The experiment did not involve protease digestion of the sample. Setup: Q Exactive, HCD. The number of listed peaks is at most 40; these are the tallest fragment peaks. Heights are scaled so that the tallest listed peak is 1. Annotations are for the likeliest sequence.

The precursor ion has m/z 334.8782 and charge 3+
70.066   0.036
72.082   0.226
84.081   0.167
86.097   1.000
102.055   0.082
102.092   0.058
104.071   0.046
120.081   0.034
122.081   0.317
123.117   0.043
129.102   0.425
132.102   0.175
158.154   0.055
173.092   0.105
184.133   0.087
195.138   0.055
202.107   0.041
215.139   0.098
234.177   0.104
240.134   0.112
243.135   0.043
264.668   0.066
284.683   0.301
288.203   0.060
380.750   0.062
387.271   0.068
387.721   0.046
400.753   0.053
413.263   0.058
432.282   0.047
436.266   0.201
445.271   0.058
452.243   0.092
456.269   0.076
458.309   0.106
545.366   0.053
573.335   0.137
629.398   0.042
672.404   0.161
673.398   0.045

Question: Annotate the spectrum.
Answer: y1 132.102, y4 432.282, y5 545.366, y7++ 380.750, y8++ 445.271, b2 243.135, b8++ 436.266, a2 215.139, imm(K-NH3) 84.081, imm(L/I) 86.097, imm(E) 102.055

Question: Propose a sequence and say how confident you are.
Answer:
#1 LESKLKTAL | 0.99

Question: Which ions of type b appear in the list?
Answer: b2 and b8.